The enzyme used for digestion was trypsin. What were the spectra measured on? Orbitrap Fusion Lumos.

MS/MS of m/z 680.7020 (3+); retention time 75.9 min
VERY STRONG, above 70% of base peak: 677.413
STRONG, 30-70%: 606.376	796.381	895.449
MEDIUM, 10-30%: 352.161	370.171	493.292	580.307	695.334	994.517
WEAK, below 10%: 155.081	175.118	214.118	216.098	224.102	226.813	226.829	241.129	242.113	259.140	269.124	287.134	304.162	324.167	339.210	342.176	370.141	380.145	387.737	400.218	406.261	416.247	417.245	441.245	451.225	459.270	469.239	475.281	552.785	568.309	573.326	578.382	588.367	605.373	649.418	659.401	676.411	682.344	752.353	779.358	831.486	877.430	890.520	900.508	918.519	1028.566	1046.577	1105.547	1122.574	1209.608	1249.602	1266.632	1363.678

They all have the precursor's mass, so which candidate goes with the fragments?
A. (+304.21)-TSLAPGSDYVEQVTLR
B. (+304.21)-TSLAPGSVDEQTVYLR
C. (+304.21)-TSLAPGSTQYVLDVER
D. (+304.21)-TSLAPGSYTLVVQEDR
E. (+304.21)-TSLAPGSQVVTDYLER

E, peptide (+304.21)-TSLAPGSQVVTDYLER. Match counts for b and y ions: 12 for A, 12 for B, 13 for C, 12 for D and 20 for E.

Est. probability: 0.99
Peak assignments:
- 175.12: y1
- 304.16: y2
- 417.25: y3
- 580.31: y4
- 695.33: y5
- 796.38: y6
- 895.45: y7
- 994.52: y8
- 1122.57: y9
- 1209.61: y10
- 1266.63: y11
- 1363.68: y12
- 682.34: y12^2
- 406.26: b1
- 493.29: b2
- 606.38: b3
- 677.41: b4
- 831.49: b6
- 918.52: b7
- 1046.58: b8
- 287.13: y2-17
- 400.22: y3-17
- 779.36: y6-17
- 1105.55: y9-17
- 552.79: y9-18^2
- 1249.60: y11-17
- 475.28: b2-18
- 588.37: b3-18
- 659.40: b4-18
- 900.51: b7-18
- 1028.57: b8-18
- 578.38: a3
- 649.42: a4
- 890.52: a7
- 155.08: int PG
- 216.10: int SQ
- 224.10: int PGS-18
- 242.11: int PGS
- 370.17: int PGSQ
- 380.15: int TDY
- 469.24: int PGSQV
- 568.31: int PGSQVV